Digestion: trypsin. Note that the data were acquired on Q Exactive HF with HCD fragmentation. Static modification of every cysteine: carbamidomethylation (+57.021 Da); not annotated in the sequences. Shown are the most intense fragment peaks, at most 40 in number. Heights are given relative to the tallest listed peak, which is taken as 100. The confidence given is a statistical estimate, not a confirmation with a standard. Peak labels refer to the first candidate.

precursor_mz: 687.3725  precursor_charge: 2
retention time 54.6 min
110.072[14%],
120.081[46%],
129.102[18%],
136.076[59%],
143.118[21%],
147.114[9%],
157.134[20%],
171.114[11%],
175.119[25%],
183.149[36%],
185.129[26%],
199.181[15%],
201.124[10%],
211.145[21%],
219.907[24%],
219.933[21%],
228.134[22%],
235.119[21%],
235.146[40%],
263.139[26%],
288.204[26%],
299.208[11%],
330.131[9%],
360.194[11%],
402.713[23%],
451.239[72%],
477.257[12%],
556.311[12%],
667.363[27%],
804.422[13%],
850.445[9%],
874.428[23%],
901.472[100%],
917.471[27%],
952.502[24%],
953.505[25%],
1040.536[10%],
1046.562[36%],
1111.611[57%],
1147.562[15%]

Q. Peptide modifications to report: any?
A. None to report.

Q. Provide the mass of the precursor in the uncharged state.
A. 1372.730 Da, the result of (m/z minus 1.00728) times 2.

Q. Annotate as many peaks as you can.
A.
y1 +R 175.12
y5 667.36
y6 +H 804.42
y6++ 402.71
y7 +P 901.47
y7++ 451.24
y9 +PL 1111.61
y9++ 556.31
b2 +VY 263.14
b3 +P 360.19
a2 235.15
PL-CO internal 183.15
PL internal 211.15
PH internal 235.12
Imm-H 110.07
Imm-Y 136.08

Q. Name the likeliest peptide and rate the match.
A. VYPLPHMYVVR
Estimated confidence: 99%

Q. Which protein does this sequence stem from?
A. Succinate dehydrogenase [ubiquinone] iron-sulfur subunit, mitochondrial (SdhB, P21914), residues 134 to 144.